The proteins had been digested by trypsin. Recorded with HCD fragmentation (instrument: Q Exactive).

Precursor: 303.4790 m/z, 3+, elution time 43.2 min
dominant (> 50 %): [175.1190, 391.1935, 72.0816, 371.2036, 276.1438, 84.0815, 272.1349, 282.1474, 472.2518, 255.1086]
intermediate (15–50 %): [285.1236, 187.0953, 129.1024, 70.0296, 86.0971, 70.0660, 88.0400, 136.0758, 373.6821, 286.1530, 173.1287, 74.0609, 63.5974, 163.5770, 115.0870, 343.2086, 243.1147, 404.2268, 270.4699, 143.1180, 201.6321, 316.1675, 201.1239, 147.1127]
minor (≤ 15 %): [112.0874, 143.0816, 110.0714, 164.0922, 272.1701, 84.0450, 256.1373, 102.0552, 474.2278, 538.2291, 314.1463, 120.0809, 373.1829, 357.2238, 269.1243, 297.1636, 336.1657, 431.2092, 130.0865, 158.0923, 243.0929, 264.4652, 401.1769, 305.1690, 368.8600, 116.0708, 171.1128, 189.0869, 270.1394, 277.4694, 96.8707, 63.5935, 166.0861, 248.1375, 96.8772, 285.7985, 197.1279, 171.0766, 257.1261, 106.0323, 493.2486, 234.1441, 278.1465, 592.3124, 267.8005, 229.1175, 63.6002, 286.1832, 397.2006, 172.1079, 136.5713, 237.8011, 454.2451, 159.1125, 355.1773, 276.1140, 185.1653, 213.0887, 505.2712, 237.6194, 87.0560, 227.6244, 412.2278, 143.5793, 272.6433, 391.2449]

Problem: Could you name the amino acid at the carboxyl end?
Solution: Arginine (R)

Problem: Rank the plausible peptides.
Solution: DRVM(ox)SER [90%]

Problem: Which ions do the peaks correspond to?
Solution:
mz,ion
175.12,y1
391.19,y3
538.23,y4
397.20,y6^2
272.13,b2
136.57,b2^2
371.20,b3
158.09,y1-17
286.15,y2-18
143.58,y2-18^2
373.18,y3-18
187.10,y3-18^2
474.23,y4-64
255.11,b2-17
88.04,a1
343.21,a3
282.15,prec-64^3
72.08,V immonium
84.05,E-18 immonium
102.06,E immonium
112.09,R-17 immonium

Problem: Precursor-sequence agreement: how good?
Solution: m/z (calc) = 303.4800; error = -3.3 ppm.

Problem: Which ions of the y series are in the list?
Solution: y1, y3, y4 and y6.

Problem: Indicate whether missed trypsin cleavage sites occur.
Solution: 1 left uncut: after R2.